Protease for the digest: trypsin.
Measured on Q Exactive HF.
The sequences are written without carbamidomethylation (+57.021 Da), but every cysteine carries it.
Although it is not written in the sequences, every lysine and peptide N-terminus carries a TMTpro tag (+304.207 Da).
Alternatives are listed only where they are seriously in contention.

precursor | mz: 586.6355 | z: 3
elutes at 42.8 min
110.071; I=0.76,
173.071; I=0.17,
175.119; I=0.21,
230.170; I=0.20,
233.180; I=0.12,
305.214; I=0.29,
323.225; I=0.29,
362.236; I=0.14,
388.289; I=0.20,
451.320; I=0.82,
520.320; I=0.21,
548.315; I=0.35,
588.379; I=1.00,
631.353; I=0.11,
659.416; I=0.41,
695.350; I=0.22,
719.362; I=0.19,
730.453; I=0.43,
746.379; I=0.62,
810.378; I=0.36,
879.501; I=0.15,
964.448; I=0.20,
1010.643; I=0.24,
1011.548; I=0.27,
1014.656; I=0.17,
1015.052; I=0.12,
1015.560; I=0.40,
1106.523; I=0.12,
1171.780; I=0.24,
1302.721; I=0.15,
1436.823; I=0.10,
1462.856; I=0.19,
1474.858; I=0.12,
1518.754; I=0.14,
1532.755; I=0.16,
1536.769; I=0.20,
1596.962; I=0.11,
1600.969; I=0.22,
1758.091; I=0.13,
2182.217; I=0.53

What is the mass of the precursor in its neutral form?
It is 1756.885 Da, since (m/z − 1.00728) × 3 gives that value.

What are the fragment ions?
* 588.379 = y2
* 451.320 = y1
* 110.071 = H immonium
* 746.379 = b4-CH4SO
* 730.453 = y4
* 659.416 = y3
* 810.378 = b4
* 548.315 = b2
* 305.214 = whole tag
* 695.350 = b3
* 520.320 = a2
* 964.448 = b5-CH4SO
* 362.236 = b1
* 1106.523 = b7-CH4SO
* 631.353 = b3-CH4SO

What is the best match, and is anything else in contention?
GWM[Oxidation]DW[Dioxidation]AAHK
Posterior probability: 90%